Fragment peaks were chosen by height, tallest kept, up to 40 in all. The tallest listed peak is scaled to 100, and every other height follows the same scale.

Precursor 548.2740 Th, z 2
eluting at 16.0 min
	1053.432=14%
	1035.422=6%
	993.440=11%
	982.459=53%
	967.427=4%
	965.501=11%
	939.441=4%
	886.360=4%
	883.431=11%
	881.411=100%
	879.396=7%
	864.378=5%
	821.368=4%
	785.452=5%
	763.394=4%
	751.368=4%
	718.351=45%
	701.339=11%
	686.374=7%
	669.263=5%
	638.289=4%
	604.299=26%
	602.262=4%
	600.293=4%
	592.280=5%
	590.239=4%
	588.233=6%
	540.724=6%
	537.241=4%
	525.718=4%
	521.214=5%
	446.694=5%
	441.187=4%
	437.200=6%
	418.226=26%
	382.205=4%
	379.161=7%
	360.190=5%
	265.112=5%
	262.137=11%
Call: LTYNWGVDK - 99%
Mods: none
Calculated mass: 1094.5397 Da
Share of listed intensity explained: 61%
Bond coverage: 6 of 8
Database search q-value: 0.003
Measured neutral mass: 1094.533 Da
Specificity: one end was not made by the enzyme
Assignments: 262.137 (y2) | 360.190 (b3-H2O) | 379.161 (int. TYN) | 418.226 (y4) | 521.214 (int. YNWG) | 604.299 (y5) | 718.351 (y6) | 864.378 (y7-NH3) | 881.411 (y7) | 982.459 (y8)

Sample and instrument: Protein digestion was performed with trypsin. Acquired on timsTOF Pro.